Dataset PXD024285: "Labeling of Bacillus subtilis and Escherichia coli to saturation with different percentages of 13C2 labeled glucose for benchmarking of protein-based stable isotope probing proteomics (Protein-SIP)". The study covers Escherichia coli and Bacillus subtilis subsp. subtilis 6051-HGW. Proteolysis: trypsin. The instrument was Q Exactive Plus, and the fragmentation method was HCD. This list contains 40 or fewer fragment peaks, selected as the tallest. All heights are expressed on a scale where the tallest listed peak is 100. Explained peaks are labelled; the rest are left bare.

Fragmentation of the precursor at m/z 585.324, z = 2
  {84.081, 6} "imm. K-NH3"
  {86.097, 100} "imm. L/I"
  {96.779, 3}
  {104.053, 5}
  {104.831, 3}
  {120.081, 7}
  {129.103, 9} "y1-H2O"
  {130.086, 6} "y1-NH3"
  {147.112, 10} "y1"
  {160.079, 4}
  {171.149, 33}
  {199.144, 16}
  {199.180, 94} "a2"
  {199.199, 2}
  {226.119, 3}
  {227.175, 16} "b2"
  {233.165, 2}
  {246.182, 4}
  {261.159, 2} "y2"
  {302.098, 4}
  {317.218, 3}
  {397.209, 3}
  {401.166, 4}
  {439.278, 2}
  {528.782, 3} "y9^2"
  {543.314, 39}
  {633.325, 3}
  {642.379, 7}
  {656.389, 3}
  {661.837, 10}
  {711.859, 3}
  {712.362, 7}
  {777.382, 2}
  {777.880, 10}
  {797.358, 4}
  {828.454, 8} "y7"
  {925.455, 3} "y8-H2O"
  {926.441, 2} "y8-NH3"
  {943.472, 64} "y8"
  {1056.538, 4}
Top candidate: LIDVLPEENK
Assignment confidence: confident, 99%
Chemical formula: C52H88N12O18
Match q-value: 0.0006
Measured neutral mass: 1168.633 Da
Stretches of unproven order: V4-E8